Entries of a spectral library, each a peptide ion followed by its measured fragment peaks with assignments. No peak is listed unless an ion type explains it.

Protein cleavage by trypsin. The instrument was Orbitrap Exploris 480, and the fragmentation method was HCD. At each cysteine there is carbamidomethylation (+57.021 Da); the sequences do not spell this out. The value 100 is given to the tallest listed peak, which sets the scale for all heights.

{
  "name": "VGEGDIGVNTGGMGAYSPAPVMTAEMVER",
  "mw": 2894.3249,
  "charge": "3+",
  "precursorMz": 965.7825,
  "mz": [104.0528, 129.1017, 136.0756, 141.1018, 157.0969, 169.0972, 169.1334, 175.1185, 185.0919, 197.1283, 223.1064, 233.0917, 251.1018, 256.1284, 286.1399, 304.1620, 328.1705, 330.1416, 359.1202, 365.2160, 403.2292, 440.1754, 458.1881, 534.2687, 553.2674, 571.2629, 581.7834, 617.2917, 628.2957, 663.3197, 665.8301, 699.3633, 709.3474, 727.3616, 734.3546, 824.3784, 835.3960, 841.3968, 925.4409, 942.4476, 948.4357, 1056.4954, 1065.5009, 1125.5287, 1162.5597, 1187.5271, 1233.5907, 1244.5356, 1297.5804, 1298.5767, 1315.5907, 1330.6499, 1417.6874, 1478.6675, 1547.6813, 1565.6823, 1580.7258, 1733.7762],
  "intensity": [11, 6, 82, 12, 6, 18, 21, 11, 8, 21, 5, 4, 6, 13, 4, 5, 5, 3, 3, 7, 4, 6, 8, 6, 4, 8, 36, 6, 6, 11, 17, 4, 12, 19, 16, 4, 29, 6, 4, 4, 6, 14, 10, 7, 100, 5, 15, 10, 6, 7, 25, 93, 21, 9, 8, 7, 7, 4],
  "label": ["imm. M", "a2", "imm. Y", "internal PA-CO", "b2", "internal PA", "internal PV-CO", "y1", "internal SP", "internal PV", "internal YS-CO", "internal YS-H2O", "internal YS", "internal SPA", "b3", "y2", "internal PVM", "internal NTGG", "internal GEGD", "internal PAPV", "y3", "b5-H2O", "b5", "y4", "b6-H2O", "b6", "y10^2", "y11^2", "b7", "y5", "y12^2", "a8", "y13^2", "b8", "y6", "b9-NH3", "y7", "b9", "b10-NH3", "b10", "y8-H2O", "b12", "y9", "y22-H2O^2", "y10", "b13", "y11", "b14", "b15-H2O", "b15-NH3", "b15", "y12", "y13", "b16", "b17-H2O", "b17", "y14", "b19"]
}
How sure: 0.99